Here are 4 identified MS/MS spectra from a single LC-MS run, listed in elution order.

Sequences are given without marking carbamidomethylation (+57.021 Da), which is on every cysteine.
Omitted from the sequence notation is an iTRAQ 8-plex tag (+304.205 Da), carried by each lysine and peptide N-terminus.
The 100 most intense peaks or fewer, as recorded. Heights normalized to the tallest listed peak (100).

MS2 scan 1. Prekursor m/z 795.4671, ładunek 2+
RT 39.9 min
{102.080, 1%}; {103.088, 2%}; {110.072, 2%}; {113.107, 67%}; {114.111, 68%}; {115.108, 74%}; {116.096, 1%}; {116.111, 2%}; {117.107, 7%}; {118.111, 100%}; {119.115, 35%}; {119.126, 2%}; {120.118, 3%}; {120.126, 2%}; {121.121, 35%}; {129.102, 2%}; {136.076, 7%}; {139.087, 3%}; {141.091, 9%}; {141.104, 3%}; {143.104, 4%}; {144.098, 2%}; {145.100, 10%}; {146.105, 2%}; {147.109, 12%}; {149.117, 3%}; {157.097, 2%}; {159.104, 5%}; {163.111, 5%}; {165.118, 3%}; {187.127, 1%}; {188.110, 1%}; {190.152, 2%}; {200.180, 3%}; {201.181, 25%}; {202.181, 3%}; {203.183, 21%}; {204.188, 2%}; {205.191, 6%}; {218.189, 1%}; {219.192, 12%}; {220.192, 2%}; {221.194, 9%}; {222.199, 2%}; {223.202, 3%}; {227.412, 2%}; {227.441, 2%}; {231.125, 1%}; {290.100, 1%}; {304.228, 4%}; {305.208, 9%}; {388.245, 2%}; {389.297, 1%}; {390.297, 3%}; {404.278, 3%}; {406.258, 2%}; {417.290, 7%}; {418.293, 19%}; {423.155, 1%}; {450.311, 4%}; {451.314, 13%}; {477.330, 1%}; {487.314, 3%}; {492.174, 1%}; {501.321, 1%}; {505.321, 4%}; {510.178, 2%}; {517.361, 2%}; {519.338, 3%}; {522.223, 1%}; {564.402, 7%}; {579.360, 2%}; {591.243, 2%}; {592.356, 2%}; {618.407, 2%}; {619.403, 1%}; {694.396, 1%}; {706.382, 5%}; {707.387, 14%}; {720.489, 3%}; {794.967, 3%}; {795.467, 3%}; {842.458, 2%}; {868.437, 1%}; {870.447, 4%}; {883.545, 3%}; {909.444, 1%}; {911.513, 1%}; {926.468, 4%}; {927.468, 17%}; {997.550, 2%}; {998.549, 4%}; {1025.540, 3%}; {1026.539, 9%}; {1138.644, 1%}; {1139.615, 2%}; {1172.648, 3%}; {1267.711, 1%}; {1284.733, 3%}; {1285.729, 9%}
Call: LSSDYGVLK [high, 99%]
Fragment assignments: 451.314 y(1), 564.402 y(2), 720.489 y(4), 883.545 y(5), 1172.648 y(8), 418.293 b(1), 505.321 b(2), 592.356 b(3), 707.387 b(4), 870.447 b(5), 927.468 b(6), 1026.539 b(7), 1139.615 b(8), 487.314 b(2)-H2O, 909.444 b(6)-H2O, 390.297 a(1), 477.330 a(2), 795.467 precursor^2+, 136.076 imm. Y, 113.107 tag reporter, 114.111 tag reporter, 115.108 tag reporter, 116.111 tag reporter, 117.107 tag reporter, 118.111 tag reporter, 119.115 tag reporter, 120.118 tag reporter, 121.121 tag reporter

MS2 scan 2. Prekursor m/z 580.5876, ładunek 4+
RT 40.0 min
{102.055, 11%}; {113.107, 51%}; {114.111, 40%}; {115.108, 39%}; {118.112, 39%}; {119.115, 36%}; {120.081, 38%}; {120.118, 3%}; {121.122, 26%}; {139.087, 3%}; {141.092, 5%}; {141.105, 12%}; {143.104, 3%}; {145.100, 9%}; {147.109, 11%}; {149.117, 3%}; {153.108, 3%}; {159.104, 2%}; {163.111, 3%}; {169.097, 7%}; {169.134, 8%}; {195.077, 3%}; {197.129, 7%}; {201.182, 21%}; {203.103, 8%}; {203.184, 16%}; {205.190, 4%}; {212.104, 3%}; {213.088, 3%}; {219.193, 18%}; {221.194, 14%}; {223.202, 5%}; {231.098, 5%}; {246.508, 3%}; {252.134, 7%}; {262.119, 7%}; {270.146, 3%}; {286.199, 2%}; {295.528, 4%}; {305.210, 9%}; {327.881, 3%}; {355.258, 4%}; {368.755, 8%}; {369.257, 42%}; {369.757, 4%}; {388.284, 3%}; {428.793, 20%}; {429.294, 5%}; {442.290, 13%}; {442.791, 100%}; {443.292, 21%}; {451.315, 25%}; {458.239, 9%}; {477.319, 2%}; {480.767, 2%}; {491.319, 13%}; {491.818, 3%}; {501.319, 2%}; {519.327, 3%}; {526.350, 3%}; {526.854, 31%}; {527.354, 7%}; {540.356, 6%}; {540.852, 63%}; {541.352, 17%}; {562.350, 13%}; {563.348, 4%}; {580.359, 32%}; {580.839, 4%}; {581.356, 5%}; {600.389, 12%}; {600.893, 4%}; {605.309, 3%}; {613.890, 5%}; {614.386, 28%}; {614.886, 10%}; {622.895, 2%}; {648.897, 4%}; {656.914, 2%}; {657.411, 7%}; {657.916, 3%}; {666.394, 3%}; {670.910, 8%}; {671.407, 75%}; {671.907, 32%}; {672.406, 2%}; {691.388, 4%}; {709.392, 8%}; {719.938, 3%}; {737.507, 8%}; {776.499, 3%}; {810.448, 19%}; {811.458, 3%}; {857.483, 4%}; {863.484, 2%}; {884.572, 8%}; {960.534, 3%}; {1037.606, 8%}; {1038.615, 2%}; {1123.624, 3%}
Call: KFPVFNPATEEK [high, 99%]
Fragment assignments: 451.315 y(1), 709.392 y(3), 810.448 y(4), 737.507 b(1), 369.257 b(1)^2+, 884.572 b(2), 442.791 b(2)^2+, 491.319 b(3)^2+, 540.852 b(4)^2+, 614.386 b(5)^2+, 671.407 b(6)^2+, 719.938 b(7)^2+, 562.350 y(2)-H2O, 691.388 y(3)-H2O, 863.484 y(5)-H2O, 960.534 y(6)-H2O, 480.767 y(6)-H2O^2+, 169.097 internal PA, 169.134 internal PV-CO, 197.129 internal PV, 203.103 internal TE-CO, 231.098 internal TE, 262.119 internal FN, 458.239 internal PVFN, 102.055 imm. E, 305.210 intact tag, 113.107 tag reporter, 114.111 tag reporter, 115.108 tag reporter, 118.112 tag reporter, 119.115 tag reporter, 120.118 tag reporter, 121.122 tag reporter, 369.757 b(1)^2+ M+1, 443.292 b(2)^2+ M+1, 491.818 b(3)^2+ M+1, 541.352 b(4)^2+ M+1, 614.886 b(5)^2+ M+1, 671.907 b(6)^2+ M+1, 672.406 b(6)^2+ M+2, 811.458 y(4) M+1

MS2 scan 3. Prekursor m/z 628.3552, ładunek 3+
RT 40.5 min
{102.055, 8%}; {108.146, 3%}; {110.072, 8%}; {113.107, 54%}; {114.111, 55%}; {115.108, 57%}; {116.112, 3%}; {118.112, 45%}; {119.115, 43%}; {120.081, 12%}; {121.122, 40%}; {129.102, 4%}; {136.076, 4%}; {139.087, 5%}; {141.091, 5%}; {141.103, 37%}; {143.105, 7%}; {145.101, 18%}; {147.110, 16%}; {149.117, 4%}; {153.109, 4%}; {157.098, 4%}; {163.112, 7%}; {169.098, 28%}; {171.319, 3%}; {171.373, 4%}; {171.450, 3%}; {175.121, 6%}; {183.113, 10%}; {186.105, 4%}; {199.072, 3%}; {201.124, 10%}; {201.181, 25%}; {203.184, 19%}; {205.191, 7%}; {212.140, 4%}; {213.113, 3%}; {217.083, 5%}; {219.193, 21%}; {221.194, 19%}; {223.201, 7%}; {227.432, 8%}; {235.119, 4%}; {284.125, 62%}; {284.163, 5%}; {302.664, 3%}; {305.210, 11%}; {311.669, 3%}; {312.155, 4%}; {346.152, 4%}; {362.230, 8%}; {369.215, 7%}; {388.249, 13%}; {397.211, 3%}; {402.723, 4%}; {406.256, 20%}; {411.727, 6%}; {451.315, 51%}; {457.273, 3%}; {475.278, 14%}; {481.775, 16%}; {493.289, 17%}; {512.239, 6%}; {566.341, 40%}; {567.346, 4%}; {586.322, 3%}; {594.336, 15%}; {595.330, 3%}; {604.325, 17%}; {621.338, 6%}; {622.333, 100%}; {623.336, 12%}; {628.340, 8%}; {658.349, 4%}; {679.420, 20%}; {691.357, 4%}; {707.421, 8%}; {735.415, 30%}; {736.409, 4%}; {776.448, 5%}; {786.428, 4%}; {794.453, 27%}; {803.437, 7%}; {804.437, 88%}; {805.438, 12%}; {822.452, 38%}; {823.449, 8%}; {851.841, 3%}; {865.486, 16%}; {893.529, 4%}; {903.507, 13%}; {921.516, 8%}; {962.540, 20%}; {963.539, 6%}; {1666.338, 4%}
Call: TSEISVPADLDK [high, 99%]
Fragment assignments: 451.315 y(1), 566.341 y(2), 679.420 y(3), 794.453 y(4), 865.486 y(5), 962.540 y(6), 481.775 y(6)^2+, 406.256 b(1), 493.289 b(2), 622.333 b(3), 735.415 b(4), 822.452 b(5), 921.516 b(6), 776.448 y(4)-H2O, 475.278 b(2)-H2O, 604.325 b(3)-H2O, 804.437 b(5)-H2O, 903.507 b(6)-H2O, 594.336 a(3), 707.421 a(4), 169.098 internal PA, 284.125 internal PAD, 102.055 imm. E, 305.210 intact tag, 113.107 tag reporter, 114.111 tag reporter, 115.108 tag reporter, 116.112 tag reporter, 118.112 tag reporter, 119.115 tag reporter, 121.122 tag reporter, 567.346 y(2) M+1, 623.336 b(3) M+1, 805.438 b(5)-H2O M+1, 823.449 b(5) M+1, 963.539 y(6) M+1

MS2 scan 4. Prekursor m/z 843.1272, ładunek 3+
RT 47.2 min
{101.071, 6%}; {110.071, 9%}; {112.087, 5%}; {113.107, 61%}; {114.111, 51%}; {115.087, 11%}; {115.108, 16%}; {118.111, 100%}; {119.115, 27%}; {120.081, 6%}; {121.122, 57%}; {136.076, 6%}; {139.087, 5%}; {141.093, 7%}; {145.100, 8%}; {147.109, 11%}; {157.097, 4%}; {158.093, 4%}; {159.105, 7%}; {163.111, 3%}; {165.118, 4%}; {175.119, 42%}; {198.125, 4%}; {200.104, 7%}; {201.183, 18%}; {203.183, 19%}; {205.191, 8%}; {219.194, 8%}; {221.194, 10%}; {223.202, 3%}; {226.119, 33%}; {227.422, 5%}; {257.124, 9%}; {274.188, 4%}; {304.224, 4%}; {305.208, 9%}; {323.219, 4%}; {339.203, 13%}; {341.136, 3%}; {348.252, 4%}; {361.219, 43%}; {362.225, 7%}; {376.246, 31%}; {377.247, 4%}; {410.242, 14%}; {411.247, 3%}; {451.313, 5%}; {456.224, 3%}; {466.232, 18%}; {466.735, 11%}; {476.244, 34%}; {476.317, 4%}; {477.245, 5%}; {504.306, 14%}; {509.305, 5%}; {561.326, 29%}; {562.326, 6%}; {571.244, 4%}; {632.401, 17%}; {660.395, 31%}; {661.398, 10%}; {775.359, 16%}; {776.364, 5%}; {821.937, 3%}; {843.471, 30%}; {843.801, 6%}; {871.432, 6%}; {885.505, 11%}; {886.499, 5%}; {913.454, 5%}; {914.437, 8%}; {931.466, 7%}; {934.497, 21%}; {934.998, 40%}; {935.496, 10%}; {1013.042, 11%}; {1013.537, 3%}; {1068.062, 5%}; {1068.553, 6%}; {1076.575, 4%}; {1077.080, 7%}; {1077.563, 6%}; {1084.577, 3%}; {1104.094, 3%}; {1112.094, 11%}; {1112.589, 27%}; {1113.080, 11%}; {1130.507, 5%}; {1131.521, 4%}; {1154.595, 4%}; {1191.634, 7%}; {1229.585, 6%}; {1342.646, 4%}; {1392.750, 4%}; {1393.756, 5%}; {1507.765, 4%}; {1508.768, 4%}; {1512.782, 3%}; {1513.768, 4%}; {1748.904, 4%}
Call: AQGVPQIAVLVTDRPSDDSVR [high, 99%]
Fragment assignments: 175.119 y(1), 274.188 y(2), 361.219 y(3), 476.244 y(4), 775.359 y(7), 931.466 y(8), 466.232 y(8)^2+, 821.937 y(15)^2+, 934.497 y(17)^2+, 1076.575 y(20)^2+, 376.246 b(1), 504.306 b(2), 561.326 b(3), 660.395 b(4), 885.505 b(6), 158.093 y(1)-NH3, 913.454 y(8)-H2O, 914.437 y(8)-NH3, 1130.507 y(10)-NH3, 1229.585 y(11)-NH3, 1342.646 y(12)-NH3, 1512.782 y(14)-NH3, 1068.062 y(20)-NH3^2+, 348.252 a(1), 476.317 a(2), 632.401 a(4), 157.097 internal GV, 198.125 internal PQ-CO, 226.119 internal PQ, 339.203 internal PQI, 509.305 internal PQIAV, 101.071 imm. Q, 112.087 imm. R-NH3, 113.107 tag reporter, 114.111 tag reporter, 115.108 tag reporter, 118.111 tag reporter, 119.115 tag reporter, 121.122 tag reporter, 362.225 y(3) M+1, 377.247 b(1) M+1, 466.735 y(8)^2+ M+1, 477.245 y(4) M+1, 562.326 b(3) M+1, 661.398 b(4) M+1, 776.364 y(7) M+1, 934.998 y(17)^2+ M+1, 935.496 y(17)^2+ M+2, 1077.080 y(20)^2+ M+1

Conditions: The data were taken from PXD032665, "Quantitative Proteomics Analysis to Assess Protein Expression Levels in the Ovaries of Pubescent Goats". The origin of the sample is Capra hircus. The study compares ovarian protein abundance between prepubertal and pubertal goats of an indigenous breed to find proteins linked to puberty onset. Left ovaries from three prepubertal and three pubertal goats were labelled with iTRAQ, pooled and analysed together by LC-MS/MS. Sample details: strain: Anhui white goat; material: ovary; itraq mix: prepubertal and pubertal ovaries. The digest was prepared with trypsin. Spectrometer: Q Exactive HF.